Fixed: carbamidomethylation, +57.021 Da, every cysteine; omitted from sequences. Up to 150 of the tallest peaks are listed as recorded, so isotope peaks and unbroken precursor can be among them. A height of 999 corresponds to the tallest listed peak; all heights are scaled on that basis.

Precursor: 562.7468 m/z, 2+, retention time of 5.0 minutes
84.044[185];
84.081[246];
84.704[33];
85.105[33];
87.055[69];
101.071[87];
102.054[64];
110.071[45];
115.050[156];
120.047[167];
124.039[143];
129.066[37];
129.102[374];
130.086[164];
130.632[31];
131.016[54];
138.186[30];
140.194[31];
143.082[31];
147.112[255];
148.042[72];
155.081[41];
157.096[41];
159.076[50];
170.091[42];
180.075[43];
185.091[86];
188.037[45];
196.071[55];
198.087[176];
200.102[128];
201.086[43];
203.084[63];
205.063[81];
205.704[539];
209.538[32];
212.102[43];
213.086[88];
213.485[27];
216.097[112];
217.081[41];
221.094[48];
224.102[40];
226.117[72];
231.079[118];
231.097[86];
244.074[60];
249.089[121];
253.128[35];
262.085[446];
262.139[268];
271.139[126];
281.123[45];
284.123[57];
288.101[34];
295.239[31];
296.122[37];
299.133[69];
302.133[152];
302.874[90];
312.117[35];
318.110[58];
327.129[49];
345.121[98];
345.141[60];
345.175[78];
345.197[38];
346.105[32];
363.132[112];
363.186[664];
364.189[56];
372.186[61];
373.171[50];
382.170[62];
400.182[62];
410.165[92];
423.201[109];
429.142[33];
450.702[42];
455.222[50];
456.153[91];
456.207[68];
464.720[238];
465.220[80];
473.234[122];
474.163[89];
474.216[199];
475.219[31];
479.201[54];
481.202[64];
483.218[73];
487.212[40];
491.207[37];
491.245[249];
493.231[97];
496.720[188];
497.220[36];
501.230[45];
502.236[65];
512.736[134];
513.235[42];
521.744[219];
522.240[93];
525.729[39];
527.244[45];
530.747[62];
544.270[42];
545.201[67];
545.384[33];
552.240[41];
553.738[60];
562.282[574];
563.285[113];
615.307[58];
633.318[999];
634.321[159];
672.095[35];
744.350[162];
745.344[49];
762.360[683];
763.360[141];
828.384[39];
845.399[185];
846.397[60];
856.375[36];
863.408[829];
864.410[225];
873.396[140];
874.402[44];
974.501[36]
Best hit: GGM[+15.9949]TEAAQTDK 99%
Elemental formula: C43H73N13O20S
Bond coverage: 8 of 10
Protein: BAG family molecular chaperone regulator 3 (Bag3, Q9JLV1)
Location: 142-152
Species: Mus musculus
Labelled peaks: 84.04 is immonium E-18, 84.08 is immonium K-17, 87.06 is a2, 101.07 is immonium Q, 102.05 is immonium E, 115.05 is b2, 129.10 is y1-18, 130.09 is y1-17, 143.08 is int(AA), 147.11 is y1, 198.09 is b3-64, 200.10 is int(AQ), 201.09 is int(EA), 205.06 is int(GM[+15.9949]), 213.09 is int(TE-18), 217.08 is int(TD), 221.09 is int(M[+15.9949]T-28), 231.08 is int(M[+15.9949]T-18), 231.10 is int(TE), 244.07 is b3-18, 249.09 is int(M[+15.9949]T), 262.09 is b3, 262.14 is y2, 271.14 is int(AAQ), 284.12 is int(TEA-18), 299.13 is b4-64, 302.13 is int(TEA), 327.13 is int(QTD-18), 345.12 is b4-18, 345.14 is int(QTD), 345.18 is y3-18, 363.13 is b4, 363.19 is y3, 364.19 is y3 M+1, 372.19 is int(AAQT), 373.17 is y7-17^2, 400.18 is int(EAAQ), 423.20 is y8-18^2, 473.23 is y4-18, 474.16 is b5-18, 474.22 is y4-17, 475.22 is y4-17 M+1, 491.25 is y4, 496.72 is y9-18^2, 497.22 is y9-18^2 M+1, 530.75 is p-64^2, 544.27 is y5-18, 545.20 is b6-18, 553.74 is p-18^2, 615.31 is y6-18, 633.32 is y6, 634.32 is y6 M+1, 744.35 is y7-18, 762.36 is y7, 763.36 is y7 M+1, 845.40 is y8-18, 846.40 is y8-18 M+1, 863.41 is y8, 864.41 is y8 M+1

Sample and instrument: In terms of species, the sample is from Mus musculus. The sample: genotype: wild type; treatment: anti-MCCA antibody pull-down. enzyme=trypsin. The spectra come from Q Exactive, and fragmentation was by HCD.